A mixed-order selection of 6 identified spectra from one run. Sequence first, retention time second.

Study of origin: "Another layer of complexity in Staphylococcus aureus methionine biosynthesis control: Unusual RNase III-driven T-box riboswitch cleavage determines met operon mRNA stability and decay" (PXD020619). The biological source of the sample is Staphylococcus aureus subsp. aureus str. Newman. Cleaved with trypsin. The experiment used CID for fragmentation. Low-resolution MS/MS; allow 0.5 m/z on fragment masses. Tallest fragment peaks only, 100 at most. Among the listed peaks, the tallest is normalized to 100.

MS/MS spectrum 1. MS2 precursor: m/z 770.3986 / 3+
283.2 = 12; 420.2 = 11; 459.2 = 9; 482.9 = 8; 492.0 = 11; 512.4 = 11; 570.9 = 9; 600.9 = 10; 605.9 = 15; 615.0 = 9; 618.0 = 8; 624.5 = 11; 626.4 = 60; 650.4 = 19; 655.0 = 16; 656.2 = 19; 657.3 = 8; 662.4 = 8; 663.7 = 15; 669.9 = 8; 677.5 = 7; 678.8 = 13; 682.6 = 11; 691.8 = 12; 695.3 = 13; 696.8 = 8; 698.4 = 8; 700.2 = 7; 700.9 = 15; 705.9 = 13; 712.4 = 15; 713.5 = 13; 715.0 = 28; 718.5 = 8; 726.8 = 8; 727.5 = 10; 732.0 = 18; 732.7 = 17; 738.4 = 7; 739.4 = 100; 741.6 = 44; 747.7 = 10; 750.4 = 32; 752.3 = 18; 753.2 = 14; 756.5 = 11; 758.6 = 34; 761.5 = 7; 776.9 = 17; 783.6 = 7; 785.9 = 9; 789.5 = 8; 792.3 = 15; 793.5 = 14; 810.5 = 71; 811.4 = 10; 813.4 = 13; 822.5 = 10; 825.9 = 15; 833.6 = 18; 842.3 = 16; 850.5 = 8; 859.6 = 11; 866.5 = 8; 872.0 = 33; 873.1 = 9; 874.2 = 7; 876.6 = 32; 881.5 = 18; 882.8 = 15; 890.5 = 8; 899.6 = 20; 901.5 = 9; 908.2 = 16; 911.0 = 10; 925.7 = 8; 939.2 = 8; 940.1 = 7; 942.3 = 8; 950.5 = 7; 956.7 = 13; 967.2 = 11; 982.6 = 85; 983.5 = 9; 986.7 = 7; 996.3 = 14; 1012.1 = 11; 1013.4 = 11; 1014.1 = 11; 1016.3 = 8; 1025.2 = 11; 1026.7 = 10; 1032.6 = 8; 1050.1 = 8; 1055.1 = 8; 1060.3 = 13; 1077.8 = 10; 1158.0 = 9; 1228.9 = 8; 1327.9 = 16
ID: MEGLFNAIK[Label:13C(6)15N(2)]DTVTAAINNDGAK[Label:13C(6)15N(2)] - 99%
Assignments:
y3 +GAK[Label:13C(6)15N(2)]	283.2
y5 +ND	512.4
y6 +N	626.4
y7 +I	739.4
y8 +A	810.5
y9 +A	881.5
y10 +T	982.6
y10++	492.0
y17++	866.5
y20++ +GLF	1025.2
y21+++ +E	726.8
b8	876.6
b11++ +K[Label:13C(6)15N(2)]DT	615.0
b13++ +VT	715.0
b14++ +A	750.4
b17++ +AIN	899.6
b18++ +N	956.7
y20-H2O++	1016.3
b14-H2O++	741.6
y8 M+1	811.4
y10 M+1	983.5
Elution time: 142.2 minutes

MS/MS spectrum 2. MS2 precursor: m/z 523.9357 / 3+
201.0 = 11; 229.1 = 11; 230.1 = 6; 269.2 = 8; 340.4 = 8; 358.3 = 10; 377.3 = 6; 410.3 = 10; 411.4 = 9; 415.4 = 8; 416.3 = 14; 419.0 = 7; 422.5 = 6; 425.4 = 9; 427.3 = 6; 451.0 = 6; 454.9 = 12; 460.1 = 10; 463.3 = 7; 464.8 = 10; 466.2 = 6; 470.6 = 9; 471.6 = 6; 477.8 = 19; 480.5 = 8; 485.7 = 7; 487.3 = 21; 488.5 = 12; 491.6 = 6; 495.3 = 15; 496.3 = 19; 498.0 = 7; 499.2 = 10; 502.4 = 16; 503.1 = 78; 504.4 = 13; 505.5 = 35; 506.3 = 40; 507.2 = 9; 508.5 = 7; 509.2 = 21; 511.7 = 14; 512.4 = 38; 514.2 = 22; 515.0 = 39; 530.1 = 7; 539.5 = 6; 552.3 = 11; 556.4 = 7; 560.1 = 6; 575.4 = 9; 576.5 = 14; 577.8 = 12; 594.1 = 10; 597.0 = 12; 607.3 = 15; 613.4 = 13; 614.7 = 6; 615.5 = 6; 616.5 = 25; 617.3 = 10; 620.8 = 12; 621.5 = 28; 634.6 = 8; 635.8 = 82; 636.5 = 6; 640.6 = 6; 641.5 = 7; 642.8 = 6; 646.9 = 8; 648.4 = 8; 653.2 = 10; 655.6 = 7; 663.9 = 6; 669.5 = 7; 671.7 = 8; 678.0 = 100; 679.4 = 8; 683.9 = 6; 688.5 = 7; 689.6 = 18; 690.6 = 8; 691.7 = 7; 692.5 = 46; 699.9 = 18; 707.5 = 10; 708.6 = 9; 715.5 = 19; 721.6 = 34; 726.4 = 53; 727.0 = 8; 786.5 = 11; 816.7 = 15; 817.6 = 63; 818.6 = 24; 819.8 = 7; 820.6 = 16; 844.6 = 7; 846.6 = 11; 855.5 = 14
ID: GELPTDIEVEAFNK[Label:13C(6)15N(2)] - 99%
Assignments:
y2 +NK[Label:13C(6)15N(2)]	269.2
y3 +F	416.3
y4 +A	487.3
y5 +E	616.5
y6 +V	715.5
y7 +E	844.6
y11++	635.8
y12++ +L	692.5
b6	613.4
b7 +I	726.4
b8 +E	855.5
b9++ +V	477.8
Elution time: 101.2 minutes

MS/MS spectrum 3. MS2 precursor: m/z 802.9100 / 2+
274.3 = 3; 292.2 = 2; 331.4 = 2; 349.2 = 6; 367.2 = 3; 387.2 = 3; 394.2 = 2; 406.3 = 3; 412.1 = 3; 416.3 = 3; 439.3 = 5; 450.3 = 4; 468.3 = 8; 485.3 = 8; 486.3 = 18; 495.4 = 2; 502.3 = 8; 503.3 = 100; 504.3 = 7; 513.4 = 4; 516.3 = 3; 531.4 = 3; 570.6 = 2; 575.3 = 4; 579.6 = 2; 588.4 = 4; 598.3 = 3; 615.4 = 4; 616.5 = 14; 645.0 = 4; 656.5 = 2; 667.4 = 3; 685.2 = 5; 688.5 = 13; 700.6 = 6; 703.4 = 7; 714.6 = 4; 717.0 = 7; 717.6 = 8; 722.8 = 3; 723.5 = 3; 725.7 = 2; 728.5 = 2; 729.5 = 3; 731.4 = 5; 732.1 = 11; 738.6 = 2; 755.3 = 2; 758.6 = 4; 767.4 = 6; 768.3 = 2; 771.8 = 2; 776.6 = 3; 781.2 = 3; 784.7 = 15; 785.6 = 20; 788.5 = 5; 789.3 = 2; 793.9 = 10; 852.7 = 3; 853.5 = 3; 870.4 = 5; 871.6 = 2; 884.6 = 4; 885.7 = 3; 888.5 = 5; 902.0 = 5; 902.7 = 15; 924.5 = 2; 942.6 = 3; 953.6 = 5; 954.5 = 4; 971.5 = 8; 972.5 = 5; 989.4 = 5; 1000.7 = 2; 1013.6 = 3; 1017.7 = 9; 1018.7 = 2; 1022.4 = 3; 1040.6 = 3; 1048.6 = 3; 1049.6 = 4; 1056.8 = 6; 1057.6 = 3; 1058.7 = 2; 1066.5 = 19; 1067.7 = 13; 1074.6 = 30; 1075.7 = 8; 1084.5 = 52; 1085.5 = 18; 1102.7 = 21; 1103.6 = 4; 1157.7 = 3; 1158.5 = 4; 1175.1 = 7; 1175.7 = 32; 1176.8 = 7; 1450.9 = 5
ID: AASSLTGDNATIPNHK[Label:13C(6)15N(2)] - 99%
Assignments:
y2 +HK[Label:13C(6)15N(2)]	292.2
y3 +N	406.3
y4 +P	503.3
y5 +I	616.5
y6 +T	717.6
y7 +A	788.5
y8 +N	902.7
y9 +D	1017.7
y10 +G	1074.6
y11 +T	1175.7
y13++ +SL	688.5
y14++ +S	732.1
b6	531.4
b8 +GD	703.4
b10 +NA	888.5
b11 +T	989.4
b12 +I	1102.7
b15 +PNH	1450.9
y2-H2O	274.3
y4-NH3	486.3
y6-NH3	700.6
y8-H2O	884.6
y9-NH3	1000.7
y11-H2O	1157.7
b6-H2O	513.4
b11-H2O	971.5
b12-H2O	1084.5
precursor-H2O++	793.9
y4 M+1	504.3
y9 M+1	1018.7
y10 M+1	1075.7
b12-H2O M+1	1085.5
b12 M+1	1103.6
y11 M+1	1176.8
Elution time: 37.7 minutes

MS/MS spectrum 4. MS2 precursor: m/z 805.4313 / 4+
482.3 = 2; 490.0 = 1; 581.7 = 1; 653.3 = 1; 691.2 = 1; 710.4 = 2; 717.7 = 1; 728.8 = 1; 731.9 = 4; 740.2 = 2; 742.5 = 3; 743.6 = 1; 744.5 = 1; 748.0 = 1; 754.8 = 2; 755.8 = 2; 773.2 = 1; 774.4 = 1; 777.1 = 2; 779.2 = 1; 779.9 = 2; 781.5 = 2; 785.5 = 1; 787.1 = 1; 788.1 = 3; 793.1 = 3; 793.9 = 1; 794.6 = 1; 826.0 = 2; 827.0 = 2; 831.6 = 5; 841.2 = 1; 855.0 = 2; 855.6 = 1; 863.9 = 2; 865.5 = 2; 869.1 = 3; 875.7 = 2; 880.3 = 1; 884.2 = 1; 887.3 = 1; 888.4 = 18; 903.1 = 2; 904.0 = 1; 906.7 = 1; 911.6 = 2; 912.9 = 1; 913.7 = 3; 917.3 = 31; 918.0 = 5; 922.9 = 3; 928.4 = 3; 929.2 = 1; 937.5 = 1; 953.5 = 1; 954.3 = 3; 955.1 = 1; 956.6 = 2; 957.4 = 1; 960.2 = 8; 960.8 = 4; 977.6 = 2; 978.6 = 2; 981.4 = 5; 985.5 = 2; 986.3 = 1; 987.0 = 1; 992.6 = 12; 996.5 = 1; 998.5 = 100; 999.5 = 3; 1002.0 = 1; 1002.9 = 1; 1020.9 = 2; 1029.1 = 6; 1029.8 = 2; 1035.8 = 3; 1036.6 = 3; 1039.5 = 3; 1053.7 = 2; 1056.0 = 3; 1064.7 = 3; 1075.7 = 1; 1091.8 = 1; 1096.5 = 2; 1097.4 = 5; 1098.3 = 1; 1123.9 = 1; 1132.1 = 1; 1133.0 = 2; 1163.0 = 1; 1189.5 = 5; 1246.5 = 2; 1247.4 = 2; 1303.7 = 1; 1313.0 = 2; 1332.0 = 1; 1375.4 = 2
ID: K[Label:13C(6)15N(2)]LINESGIDLASNFDNR[Label:13C(6)15N(4)]PFIDVFLEPTK[Label:13C(6)15N(2)] - 99%
Assignments:
y6	742.5
y8 +DV	956.6
y14++	855.0
y15++ +F	928.4
y17++ +SN	1029.1
y18++ +A	1064.7
y6 M+1	743.6
Elution time: 137.7 minutes

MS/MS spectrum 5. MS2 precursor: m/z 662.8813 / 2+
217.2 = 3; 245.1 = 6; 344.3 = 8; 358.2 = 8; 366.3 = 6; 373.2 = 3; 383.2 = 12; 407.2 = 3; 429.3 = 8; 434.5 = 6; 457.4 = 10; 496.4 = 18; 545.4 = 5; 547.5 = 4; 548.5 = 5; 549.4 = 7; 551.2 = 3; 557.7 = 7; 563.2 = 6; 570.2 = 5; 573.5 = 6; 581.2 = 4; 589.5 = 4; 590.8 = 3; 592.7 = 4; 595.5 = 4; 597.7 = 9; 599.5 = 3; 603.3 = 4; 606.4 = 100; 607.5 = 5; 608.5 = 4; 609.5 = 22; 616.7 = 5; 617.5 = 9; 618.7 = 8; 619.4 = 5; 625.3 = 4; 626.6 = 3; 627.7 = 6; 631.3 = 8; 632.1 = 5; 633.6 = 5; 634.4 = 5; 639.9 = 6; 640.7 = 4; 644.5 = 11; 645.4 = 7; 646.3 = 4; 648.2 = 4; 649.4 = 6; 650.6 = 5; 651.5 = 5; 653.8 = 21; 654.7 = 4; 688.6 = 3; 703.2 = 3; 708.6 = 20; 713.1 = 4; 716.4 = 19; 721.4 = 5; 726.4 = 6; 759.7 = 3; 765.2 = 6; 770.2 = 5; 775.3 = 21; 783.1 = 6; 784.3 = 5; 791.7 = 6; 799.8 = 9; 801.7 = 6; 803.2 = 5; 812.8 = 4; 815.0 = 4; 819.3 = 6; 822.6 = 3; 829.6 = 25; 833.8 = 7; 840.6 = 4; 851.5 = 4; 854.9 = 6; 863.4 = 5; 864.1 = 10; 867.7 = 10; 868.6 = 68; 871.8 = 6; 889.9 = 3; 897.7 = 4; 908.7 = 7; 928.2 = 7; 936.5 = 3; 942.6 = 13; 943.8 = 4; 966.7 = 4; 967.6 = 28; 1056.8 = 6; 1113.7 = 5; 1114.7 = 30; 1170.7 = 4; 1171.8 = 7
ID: LPFVC[Carbamidomethyl]VIINNK[Label:13C(6)15N(2)] - 99%
Assignments:
y3 +NNK[Label:13C(6)15N(2)]	383.2
y4 +I	496.4
y5 +I	609.5
y6 +V	708.6
y7 +C[Carbamidomethyl]	868.6
y8 +V	967.6
y9 +F	1114.7
y10++ +P	606.4
b3 +LPF	358.2
b4 +V	457.4
b5 +C[Carbamidomethyl]	617.5
b6 +V	716.4
b7 +I	829.6
b8 +I	942.6
b10 +NN	1170.7
y3-NH3	366.3
y7-NH3	851.5
a4	429.3
precursor-H2O++	653.8
b8 M+1	943.8
Elution time: 106.1 minutes

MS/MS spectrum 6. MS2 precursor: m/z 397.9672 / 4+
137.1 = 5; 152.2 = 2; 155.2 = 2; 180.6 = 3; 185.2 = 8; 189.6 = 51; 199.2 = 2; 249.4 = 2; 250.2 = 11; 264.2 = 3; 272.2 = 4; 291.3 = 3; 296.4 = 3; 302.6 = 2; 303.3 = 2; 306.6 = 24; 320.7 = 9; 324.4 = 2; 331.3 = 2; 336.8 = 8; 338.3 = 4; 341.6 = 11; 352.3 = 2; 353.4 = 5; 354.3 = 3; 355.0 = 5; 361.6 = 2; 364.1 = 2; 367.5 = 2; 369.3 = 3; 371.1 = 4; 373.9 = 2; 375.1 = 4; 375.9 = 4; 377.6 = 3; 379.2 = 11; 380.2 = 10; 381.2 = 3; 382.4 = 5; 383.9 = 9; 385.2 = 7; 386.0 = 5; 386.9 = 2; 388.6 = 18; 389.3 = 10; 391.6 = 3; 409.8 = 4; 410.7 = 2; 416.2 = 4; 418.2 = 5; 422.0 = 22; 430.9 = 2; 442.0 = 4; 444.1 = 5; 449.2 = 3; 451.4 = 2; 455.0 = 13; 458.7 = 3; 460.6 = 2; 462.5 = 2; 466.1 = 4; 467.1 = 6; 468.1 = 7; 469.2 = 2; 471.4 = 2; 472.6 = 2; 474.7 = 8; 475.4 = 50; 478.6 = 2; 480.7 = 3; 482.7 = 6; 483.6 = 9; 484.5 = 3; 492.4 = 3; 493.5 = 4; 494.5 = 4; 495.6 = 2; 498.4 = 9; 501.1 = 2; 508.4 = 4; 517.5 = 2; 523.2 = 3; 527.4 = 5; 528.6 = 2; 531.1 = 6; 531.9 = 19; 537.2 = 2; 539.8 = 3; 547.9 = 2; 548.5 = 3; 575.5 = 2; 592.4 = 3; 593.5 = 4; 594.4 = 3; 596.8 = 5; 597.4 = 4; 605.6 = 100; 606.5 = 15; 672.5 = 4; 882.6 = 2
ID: GK[Label:13C(6)15N(2)]EGFINYPHSPVK[Label:13C(6)15N(2)] - 99%
Assignments:
y1 +K[Label:13C(6)15N(2)]	155.2
y5	575.5
y8++ +NYP	475.4
y9++ +I	531.9
y10++ +F	605.6
b5	527.4
b6++ +I	320.7
b5 M+1	528.6
Elution time: 48.4 minutes